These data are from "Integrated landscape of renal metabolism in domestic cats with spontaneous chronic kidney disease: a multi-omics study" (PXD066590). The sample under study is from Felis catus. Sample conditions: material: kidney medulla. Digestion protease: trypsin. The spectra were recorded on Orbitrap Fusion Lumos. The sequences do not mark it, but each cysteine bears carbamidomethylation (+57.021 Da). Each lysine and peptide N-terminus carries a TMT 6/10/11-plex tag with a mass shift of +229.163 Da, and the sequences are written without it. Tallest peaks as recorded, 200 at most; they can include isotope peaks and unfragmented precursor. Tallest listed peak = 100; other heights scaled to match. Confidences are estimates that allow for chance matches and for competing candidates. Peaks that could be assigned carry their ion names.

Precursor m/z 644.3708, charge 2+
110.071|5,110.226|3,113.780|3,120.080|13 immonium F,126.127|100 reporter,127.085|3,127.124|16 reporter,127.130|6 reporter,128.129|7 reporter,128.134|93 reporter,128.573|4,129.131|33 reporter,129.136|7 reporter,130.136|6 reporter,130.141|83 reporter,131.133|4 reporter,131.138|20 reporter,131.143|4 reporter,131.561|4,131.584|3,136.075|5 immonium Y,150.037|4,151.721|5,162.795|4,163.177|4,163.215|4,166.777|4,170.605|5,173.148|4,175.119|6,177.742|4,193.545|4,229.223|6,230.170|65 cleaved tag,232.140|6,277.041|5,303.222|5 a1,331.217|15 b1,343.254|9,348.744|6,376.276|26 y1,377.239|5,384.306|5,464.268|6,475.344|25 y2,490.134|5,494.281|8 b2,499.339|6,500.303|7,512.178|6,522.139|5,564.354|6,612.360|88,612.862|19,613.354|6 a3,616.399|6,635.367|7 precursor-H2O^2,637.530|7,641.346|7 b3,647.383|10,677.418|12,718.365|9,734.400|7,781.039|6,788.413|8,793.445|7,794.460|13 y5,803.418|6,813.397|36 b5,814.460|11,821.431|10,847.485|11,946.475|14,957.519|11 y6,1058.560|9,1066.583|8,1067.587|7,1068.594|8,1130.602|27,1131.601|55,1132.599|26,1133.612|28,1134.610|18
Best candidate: TYFGDVK
Estimated confidence: 0.98
Chemical formula: C55[13C]8H96N10[15N]2O16
Precursor mass error: -0.5 ppm
Bonds covered: 5 of 6
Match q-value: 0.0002
Species: Felis catus
Order not shown by the fragments: G4-D5